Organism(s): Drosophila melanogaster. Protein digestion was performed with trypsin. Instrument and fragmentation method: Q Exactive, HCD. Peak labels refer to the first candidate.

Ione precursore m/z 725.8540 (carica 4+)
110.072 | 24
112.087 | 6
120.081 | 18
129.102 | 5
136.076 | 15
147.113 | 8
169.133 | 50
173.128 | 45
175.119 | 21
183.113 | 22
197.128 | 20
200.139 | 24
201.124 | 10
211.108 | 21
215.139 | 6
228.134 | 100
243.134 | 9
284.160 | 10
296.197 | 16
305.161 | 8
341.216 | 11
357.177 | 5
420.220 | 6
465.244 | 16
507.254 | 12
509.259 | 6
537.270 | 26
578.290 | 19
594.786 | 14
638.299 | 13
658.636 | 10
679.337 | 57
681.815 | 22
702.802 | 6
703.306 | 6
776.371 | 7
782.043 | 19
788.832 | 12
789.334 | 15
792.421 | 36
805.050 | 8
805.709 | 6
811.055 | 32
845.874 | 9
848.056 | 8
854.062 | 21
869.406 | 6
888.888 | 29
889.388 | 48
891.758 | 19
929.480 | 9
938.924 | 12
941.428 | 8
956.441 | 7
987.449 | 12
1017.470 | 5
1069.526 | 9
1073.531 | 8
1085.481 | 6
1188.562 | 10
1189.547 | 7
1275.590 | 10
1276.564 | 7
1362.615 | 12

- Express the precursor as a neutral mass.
  The m/z less the proton mass (1.00728), all multiplied by 4, is 2899.387 Da.

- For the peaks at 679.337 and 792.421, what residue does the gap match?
  Observed 113.084, residue mass 113.084, matched to leucine or isoleucine (L/I).

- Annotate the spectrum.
  y1 +R = 175.119, y4 +ASS = 420.220, y5 +S = 507.254, y6 +A = 578.290, y7 +T = 679.337, y8 +L = 792.421, y9 +H = 929.480, y9^2+ = 465.244, y11 +GS = 1073.531, y11^2+ = 537.270, y12 +N(+0.98) = 1188.562, y12^2+ = 594.786, y13 +S = 1275.590, y13^2+ = 638.299, y14 +S = 1362.615, y14^2+ = 681.815, y21^2+ = 1017.470, y24^3+ +PGR = 782.043, y25^3+ +S = 811.055, y26^3+ +E = 854.062, y27^3+ +I = 891.758, b2 +LN = 228.134, b3 +I = 341.216, b2-NH3 = 211.108, a2 = 200.139, internal IS-CO = 173.128, internal IS-H2O = 183.113, internal LT-H2O = 197.128, internal IS = 201.124, internal LT = 215.139, internal IE = 243.134, internal NIE = 357.177, H immonium = 110.072, R-NH3 immonium = 112.087

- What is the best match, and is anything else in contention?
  {"LNIESPGRPTTDSGISSN(+0.98)GSHLTASASSR": "99%"}

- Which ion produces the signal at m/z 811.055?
  The signal at m/z 811.055 corresponds to y25^3+, namely the last 25 residues (SPGRPTTDSGISSNGSHLTASASSR), charge 3+.

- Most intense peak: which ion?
  The peak at m/z 228.134 is assigned to b2, which represents the first 2 residues (LN), charge 1+.